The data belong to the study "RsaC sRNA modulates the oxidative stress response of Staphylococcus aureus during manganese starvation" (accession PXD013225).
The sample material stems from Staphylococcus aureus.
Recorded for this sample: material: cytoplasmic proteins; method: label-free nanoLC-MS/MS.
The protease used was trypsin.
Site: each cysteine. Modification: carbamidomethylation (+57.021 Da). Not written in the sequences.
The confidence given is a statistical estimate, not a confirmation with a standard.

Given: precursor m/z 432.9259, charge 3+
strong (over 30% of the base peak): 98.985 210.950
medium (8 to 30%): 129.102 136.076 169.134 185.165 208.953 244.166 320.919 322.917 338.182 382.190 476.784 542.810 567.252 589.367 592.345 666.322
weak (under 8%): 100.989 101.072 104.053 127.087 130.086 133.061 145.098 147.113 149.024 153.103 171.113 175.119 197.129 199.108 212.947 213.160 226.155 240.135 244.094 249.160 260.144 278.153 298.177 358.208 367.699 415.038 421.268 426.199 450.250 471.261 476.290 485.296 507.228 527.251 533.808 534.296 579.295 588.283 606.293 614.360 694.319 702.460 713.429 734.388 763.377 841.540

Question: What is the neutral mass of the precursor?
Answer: With 1.00728 as the proton mass, (m/z − 1.00728) × 3 = 1295.756 Da.

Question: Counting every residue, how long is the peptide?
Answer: 11 amino acid residues.

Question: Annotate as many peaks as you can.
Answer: 101.072 immonium Q | 129.102 y1-H2O | 130.086 y1-NH3 | 147.113 y1 | 185.165 a2 | 213.160 b2 | 226.155 y2-H2O | 244.166 y2 | 358.208 y3 | 421.268 y7^2 | 476.784 y8-NH3^2 | 485.296 y8^2 | 533.808 y9-H2O^2 | 534.296 y9-NH3^2 | 542.810 y9^2 | 592.345 y10^2 | 614.360 y5 | 713.429 y6

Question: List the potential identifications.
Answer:
1) LVDQKVQKNPK [0.99]
Apparently also in the isolation window: TPVNDYR, 2+, precursor 432.71. Ions: 175.119 y1 | 199.108 b2 | 298.177 b3 | 338.182 y2 | 567.252 y4 | 666.322 y5 | 763.377 y6